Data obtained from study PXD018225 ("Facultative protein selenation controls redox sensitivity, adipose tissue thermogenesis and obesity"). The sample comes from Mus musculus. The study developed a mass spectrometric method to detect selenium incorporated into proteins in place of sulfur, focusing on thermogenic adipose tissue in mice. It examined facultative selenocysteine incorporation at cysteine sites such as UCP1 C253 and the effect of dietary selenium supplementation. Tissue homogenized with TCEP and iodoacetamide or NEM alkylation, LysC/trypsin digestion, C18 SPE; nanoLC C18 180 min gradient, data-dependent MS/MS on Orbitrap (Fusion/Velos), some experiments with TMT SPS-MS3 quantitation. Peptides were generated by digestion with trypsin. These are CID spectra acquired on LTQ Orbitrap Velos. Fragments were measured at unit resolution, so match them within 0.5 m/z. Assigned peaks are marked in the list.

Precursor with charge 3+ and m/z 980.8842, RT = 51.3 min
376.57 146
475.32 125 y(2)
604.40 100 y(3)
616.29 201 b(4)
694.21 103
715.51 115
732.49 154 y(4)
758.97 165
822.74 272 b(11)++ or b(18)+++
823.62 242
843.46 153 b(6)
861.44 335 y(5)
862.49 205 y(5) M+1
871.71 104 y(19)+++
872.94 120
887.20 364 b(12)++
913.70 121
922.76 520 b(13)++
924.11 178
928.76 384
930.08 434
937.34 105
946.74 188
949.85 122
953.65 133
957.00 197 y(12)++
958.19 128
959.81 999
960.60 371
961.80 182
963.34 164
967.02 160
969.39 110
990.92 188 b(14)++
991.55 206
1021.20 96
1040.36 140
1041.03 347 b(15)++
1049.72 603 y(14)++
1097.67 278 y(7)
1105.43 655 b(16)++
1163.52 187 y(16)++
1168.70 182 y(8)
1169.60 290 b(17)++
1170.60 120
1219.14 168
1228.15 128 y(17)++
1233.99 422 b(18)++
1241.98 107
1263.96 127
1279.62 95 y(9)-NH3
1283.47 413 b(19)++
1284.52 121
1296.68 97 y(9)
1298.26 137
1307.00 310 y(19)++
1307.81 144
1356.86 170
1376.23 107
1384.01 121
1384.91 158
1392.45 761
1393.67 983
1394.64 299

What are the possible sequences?
1. (+229.16)-VSAEVQSVK(+229.16)EEQAHVEQEVK(+229.16), probability 0.99